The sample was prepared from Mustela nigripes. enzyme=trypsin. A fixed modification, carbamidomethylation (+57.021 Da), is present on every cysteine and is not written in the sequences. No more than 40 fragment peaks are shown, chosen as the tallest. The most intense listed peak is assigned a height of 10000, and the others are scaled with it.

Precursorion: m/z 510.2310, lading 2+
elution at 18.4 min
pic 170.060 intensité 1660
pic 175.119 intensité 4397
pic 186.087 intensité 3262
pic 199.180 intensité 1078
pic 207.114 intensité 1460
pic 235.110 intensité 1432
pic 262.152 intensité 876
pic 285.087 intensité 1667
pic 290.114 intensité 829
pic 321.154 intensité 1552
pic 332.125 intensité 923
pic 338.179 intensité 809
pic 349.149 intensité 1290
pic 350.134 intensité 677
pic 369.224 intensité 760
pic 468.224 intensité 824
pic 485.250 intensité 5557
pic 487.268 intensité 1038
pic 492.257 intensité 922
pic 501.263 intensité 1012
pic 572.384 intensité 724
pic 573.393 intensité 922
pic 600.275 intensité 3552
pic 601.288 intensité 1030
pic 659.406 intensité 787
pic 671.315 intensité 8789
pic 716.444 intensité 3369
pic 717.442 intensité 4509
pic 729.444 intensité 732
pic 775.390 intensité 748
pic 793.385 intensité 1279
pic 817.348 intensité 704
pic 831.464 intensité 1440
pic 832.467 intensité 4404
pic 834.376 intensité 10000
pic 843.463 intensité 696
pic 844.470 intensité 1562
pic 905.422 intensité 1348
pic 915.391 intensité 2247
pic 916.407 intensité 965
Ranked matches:
- NAYADFYR, 99%
Mods: none
Molecular formula: C47H62N12O14
Mass error: -3.3 ppm
Share of listed intensity explained: 57%
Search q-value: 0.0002
Order not fixed by the main ion series: none
Matched peaks: 175.12: y1, 186.09: b2, 207.11: int(AY-28), 235.11: int(AY), 321.15: a3, 332.13: b3-17, 338.18: y2, 349.15: b3, 350.13: int(YAD), 468.22: y3-17, 485.25: y3, 600.28: y4, 671.32: y5, 817.35: y6-17, 834.38: y6, 905.42: y7